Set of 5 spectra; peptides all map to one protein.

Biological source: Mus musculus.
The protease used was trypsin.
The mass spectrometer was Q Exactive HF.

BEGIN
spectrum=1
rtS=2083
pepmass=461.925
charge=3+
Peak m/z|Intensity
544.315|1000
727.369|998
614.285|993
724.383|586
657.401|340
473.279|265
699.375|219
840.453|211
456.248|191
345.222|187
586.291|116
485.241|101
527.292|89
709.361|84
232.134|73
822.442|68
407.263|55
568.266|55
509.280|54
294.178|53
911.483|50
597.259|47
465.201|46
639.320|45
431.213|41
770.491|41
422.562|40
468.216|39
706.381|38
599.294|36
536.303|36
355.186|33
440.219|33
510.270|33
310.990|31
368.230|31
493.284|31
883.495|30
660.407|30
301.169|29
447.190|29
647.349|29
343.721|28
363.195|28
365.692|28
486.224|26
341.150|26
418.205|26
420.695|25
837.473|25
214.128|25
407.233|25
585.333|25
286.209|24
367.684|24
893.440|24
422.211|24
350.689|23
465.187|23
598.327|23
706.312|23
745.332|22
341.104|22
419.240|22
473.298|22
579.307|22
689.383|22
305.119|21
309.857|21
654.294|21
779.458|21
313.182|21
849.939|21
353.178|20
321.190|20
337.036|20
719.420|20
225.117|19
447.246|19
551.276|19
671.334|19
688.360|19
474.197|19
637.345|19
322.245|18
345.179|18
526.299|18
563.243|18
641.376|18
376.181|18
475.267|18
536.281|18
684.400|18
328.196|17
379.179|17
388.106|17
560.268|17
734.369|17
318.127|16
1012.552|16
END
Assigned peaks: y3 +LGR = 345.222; y4 +Q = 473.279; y5 +A = 544.315; y6 +L = 657.401; y7 +L = 770.491; y11 3+ = 419.240; b4 = 485.241; b5 +E = 614.285; b6 +L = 727.369; b7 +L = 840.453; b8 +A = 911.483; b8 2+ = 456.248; y2-H2O = 214.128; y3-NH3 = 328.196; y5-NH3 = 527.292; b4-NH3 = 468.216; b5-NH3 = 597.259; b6-H2O = 709.361; b6-H2O 2+ = 355.186; b7-H2O = 822.442; b8-H2O 2+ = 447.246; a5 = 586.291; a6 = 699.375; a8 = 883.495; internal-LAQ = 313.182; internal-RAEE = 486.224
Proposed sequence: QRAEELLAQLGR
Certainty: 99%

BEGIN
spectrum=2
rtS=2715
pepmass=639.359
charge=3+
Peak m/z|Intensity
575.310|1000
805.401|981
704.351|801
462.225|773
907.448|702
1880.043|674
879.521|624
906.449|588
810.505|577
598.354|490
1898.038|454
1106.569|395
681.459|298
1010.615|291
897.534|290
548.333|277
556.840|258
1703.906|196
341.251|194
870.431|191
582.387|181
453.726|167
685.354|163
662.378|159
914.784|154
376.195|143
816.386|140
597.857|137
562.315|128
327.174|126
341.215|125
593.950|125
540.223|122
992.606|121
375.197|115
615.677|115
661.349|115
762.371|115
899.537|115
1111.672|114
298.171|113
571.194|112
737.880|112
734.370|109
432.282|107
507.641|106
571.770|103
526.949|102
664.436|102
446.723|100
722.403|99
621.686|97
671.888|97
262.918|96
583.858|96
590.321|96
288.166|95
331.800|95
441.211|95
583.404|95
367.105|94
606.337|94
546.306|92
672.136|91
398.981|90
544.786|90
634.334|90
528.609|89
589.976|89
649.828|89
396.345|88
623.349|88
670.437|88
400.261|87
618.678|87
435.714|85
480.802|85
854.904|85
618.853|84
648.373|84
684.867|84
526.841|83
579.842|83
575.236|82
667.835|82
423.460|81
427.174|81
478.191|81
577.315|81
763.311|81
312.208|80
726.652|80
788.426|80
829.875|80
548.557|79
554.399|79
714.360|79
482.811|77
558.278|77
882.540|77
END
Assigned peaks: y3 +AER = 375.197; y4 +S = 462.225; y5 +L = 575.310; y5 2+ = 288.166; y6 +E = 704.351; y7 +T = 805.401; y8 +T = 906.449; y8 2+ = 453.726; y10 +SL = 1106.569; y12 2+ +VE = 667.835; b3 +KLV = 341.251; b5 +LQ = 582.387; b6 +V = 681.459; b7 +E = 810.505; b8 +S = 897.534; b9 +L = 1010.615; b10 +T = 1111.672; y5-NH3 = 558.278; y10-H2O 2+ = 544.786; b6-NH3 = 664.436; b8-H2O = 879.521; b9-H2O = 992.606; b11-H2O 2+ = 597.857; b11-NH3 2+ = 598.354; b12-H2O 2+ = 662.378; a5 = 554.399; internal-VLQ = 341.215
Proposed sequence: KLVLQVESLTTELSAER
Certainty: 99%

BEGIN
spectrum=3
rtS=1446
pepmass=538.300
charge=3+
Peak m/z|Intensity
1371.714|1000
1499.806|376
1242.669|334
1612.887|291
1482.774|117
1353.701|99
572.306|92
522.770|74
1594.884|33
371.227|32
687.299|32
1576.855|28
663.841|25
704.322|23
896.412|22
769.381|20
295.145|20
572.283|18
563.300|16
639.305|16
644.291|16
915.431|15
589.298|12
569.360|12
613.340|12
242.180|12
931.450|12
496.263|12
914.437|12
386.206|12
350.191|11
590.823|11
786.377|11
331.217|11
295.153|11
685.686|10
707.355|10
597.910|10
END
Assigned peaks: y2 +RR = 331.217; y4 +EE = 589.298; y4 2+ = 295.153; y5 +D = 704.322; y7 +QV = 931.450; y8 2+ +L = 522.770; y9 2+ +V = 572.306; y10 +V = 1242.669; y11 +E = 1371.714; y12 +K = 1499.806; b2 +LK = 242.180; b3 +E = 371.227; b5 +VV = 569.360; y5-NH3 = 687.299; y6-NH3 = 786.377; y9-H2O 2+ = 563.300; y11-H2O = 1353.701; y12-NH3 = 1482.774; prec = 1612.887
Proposed sequence: LKEVVLQVDEERR
Certainty: 99%

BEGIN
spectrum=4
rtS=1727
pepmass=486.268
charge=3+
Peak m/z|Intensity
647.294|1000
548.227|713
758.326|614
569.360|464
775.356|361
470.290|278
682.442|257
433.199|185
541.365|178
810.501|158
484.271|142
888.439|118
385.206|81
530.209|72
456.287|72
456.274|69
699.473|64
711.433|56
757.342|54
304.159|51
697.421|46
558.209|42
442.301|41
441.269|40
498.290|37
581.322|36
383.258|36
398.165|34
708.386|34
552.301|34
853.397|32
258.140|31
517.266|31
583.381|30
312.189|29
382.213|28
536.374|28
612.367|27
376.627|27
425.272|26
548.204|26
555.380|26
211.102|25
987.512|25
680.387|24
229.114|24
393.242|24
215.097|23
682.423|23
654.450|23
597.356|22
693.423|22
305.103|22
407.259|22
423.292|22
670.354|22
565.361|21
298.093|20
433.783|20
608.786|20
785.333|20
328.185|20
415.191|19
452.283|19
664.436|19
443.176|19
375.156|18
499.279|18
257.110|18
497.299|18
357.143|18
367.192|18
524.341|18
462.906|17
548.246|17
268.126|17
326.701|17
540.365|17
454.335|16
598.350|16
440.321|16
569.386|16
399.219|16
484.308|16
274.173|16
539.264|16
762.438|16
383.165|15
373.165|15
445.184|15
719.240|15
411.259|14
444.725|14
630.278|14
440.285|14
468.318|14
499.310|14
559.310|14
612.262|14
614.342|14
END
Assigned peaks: y2 +ER = 304.159; y3 +E = 433.199; y4 +D = 548.227; y5 +V = 647.294; y6 +Q = 775.356; y7 +L = 888.439; y7 2+ = 444.725; y8 +V = 987.512; b4 = 470.290; b5 +V = 569.360; b6 +L = 682.442; b7 +Q = 810.501; y3-H2O = 415.191; y4-H2O = 530.209; y5-NH3 = 630.278; y6-H2O = 757.342; y6-NH3 = 758.326; b4-H2O = 452.283; b6-H2O = 664.436; a4 = 442.301; a5 = 541.365; a6 = 654.450; internal-EVV = 328.185; internal-VVLQ = 440.285; internal-EVVL = 441.269; internal-KEVV = 456.274
Proposed sequence: LKEVVLQVDEER
Certainty: 99%

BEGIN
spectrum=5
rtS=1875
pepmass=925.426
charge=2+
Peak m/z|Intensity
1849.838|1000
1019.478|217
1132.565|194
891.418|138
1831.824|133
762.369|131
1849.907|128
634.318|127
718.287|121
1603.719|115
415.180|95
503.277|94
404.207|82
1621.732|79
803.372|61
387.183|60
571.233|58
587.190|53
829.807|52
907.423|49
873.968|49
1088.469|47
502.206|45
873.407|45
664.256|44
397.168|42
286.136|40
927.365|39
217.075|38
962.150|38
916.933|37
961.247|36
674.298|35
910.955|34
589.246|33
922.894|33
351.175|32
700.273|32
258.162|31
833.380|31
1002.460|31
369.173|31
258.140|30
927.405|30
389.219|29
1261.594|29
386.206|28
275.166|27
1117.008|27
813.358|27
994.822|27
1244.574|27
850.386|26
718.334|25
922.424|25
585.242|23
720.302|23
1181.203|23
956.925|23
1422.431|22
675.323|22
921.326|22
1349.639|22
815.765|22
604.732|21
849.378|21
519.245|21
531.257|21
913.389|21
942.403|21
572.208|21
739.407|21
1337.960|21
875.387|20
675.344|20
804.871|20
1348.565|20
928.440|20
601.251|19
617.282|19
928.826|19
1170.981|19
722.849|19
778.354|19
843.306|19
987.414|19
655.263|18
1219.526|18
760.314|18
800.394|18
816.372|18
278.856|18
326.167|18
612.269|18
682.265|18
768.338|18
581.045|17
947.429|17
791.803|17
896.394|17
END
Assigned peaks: y2 +QK = 275.166; y3 +E = 404.207; y4 +V = 503.277; y5 +M = 634.318; y6 +Q = 762.369; y7 +E = 891.418; y8 +Q = 1019.478; y9 +L = 1132.565; y10 +E = 1261.594; y12 2+ +SS = 718.334; y14 +GE = 1621.732; b3 +LDG = 286.136; b4 +E = 415.180; b5 +S = 502.206; b6 +S = 589.246; b7 +E = 718.287; b10 +LQE = 1088.469; y3-H2O = 386.206; y3-NH3 = 387.183; y5-NH3 = 617.282; y7-H2O = 873.407; y8-NH3 = 1002.460; y10-NH3 = 1244.574; y14-H2O = 1603.719; b4-H2O = 397.168; b6-H2O = 571.233; b7-H2O = 700.273; b8-H2O = 813.358; b9-NH3 = 942.403; a3 = 258.140; prec = 1849.838
Proposed sequence: LDGESSELQEQMVEQK
Certainty: 99%

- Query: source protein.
  Myosin-14 (Myh14, Q6URW6).